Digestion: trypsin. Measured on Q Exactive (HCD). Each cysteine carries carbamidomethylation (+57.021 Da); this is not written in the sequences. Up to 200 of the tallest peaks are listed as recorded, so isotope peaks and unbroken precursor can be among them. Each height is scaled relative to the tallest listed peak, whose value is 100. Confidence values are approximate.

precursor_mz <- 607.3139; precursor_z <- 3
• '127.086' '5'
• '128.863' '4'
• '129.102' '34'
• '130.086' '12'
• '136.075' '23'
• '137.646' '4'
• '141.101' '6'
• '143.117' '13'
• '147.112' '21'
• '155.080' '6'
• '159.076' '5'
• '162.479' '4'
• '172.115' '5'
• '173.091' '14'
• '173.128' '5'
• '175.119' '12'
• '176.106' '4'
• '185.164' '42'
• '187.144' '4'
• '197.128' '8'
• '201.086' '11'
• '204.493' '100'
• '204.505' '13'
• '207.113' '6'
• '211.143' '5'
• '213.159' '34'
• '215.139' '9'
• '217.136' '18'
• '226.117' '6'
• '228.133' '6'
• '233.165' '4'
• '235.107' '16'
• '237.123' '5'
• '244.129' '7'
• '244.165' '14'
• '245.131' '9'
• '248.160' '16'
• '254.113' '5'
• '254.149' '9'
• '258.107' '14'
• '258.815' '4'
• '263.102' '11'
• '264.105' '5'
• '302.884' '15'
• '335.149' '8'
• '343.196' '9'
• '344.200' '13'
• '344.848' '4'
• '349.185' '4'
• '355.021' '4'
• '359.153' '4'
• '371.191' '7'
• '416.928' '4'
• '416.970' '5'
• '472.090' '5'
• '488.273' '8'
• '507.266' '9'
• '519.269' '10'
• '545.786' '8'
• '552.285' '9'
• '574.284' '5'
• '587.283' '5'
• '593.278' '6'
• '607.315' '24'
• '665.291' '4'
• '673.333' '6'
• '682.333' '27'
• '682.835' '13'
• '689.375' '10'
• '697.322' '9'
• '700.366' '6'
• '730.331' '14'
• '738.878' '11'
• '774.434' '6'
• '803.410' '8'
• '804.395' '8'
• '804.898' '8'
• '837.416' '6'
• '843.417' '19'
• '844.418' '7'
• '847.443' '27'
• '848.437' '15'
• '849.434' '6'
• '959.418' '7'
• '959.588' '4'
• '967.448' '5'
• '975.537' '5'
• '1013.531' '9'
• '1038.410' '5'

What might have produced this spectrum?
- VIMITGDN[Deamidated]KGTAVAICR (98%)

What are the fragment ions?
185.164,a2
213.159,b2
682.333,y13^2
847.443,y8
607.315,precursor^3
682.835,y13^2 13C
344.200,b3
175.119,y1
738.878,y14^2
519.269,y4
689.375,y6
343.196,internal-TAVA
488.273,y9^2
545.786,y10^2
804.898,y15^2 13C
804.395,y15^2
335.149,y2
673.333,y13-18^2
975.537,y9
359.153,internal-DN[Deamidated]K